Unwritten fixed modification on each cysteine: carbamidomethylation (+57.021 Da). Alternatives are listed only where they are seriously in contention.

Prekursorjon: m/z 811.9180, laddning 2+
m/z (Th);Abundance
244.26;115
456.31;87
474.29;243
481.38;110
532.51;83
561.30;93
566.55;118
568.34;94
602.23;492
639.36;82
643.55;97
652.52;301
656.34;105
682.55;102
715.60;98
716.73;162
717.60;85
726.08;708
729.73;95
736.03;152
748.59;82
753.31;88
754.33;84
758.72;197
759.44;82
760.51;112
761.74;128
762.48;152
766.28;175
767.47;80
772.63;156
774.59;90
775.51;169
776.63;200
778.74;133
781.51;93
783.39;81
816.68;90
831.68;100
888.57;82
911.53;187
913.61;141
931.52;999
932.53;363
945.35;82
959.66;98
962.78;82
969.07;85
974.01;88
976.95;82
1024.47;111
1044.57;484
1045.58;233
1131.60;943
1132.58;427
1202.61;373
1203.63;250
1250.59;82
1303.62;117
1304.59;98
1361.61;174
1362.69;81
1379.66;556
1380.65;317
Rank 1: GDFTASIDTLKTEPK, high
Modifications: none
Formula: C71H115N17O26
Calculated monoisotopic mass: 1621.8199 Da
Share of listed intensity explained: 61%
Bonds covered: 11 of 14
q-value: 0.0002
Species: Drosophila melanogaster
Observed mass: 1621.821 Da
Stretches of unproven order: D8-L10, P14-K15
Assignments:
y_2 +PK 244.26
y_4 +TE 474.29
y_5 +K 602.23
y_8 +DTL 931.52
y_9 +I 1044.57
y_10 +S 1131.60
y_11 +A 1202.61
y_12 +T 1303.62
y_12²⁺ 652.52
y_13²⁺ +F 726.08
y_14²⁺ +D 783.39
b_12 1250.59
b_13 +E 1379.66
b_6-H2O 561.30
b_13-H2O 1361.61
y_8 13C 932.53
y_9 13C 1045.58
y_10 13C 1132.58
y_11 13C 1203.63
y_12 13C 1304.59
b_13-H2O 13C 1362.69
b_13 13C 1380.65

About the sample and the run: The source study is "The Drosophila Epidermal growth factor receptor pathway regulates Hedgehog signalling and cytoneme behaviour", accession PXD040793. The sample was prepared from Drosophila melanogaster. Recorded for this sample: material: whole larvae; genotype: act-Gal4, Gal80ts > UAS-Ihog-RFP; treatment: RFP-Trap pull-down of Ihog-RFP; time: 18 h transgene expression; extract: RFP-Trap immunoprecipitate. The proteins had been digested by trypsin. Tandem mass spectra were obtained on LTQ Orbitrap Velos by means of CID fragmentation. Fragment m/z values are accurate only to about 0.5.